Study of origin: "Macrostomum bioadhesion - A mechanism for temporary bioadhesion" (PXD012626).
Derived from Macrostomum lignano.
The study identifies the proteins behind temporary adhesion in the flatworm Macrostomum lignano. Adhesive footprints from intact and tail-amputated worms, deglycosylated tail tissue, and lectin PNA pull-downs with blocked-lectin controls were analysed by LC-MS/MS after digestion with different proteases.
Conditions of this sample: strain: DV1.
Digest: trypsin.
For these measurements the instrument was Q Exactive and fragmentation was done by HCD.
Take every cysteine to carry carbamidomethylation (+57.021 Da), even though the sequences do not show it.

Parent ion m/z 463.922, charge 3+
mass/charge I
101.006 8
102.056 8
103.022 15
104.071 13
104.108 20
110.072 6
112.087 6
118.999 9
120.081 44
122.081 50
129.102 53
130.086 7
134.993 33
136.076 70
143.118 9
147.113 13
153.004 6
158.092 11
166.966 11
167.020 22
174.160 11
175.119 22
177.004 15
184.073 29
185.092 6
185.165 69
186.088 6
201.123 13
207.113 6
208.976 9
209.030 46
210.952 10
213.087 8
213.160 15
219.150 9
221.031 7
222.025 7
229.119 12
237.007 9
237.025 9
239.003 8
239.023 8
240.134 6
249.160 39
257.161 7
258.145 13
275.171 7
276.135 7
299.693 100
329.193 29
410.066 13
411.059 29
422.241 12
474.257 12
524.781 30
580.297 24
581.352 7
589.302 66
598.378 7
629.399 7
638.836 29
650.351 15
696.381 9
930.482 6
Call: IVETSFDLRPGR
Reliability: 99%
Intensity explained: 40%
Bonds covered: 7 of 11
Taxon: Macrostomum lignano
Order taken from the database: S5-D7, L8-R9, P10-G11
Annotated peaks: 102.056 (imm(E)); 112.087 (imm(R-NH3)); 120.081 (imm(F)); 158.092 (y1-NH3); 175.119 (y1); 185.165 (a2); 213.160 (b2); 299.693 (y5(2+)); 329.193 (y3); 474.257 (y8(2+)); 524.781 (y9(2+)); 580.297 (y10-H2O(2+)); 581.352 (y5-NH3); 589.302 (y10(2+)); 598.378 (y5); 638.836 (y11(2+)); 696.381 (y6-NH3); 930.482 (y8-NH3)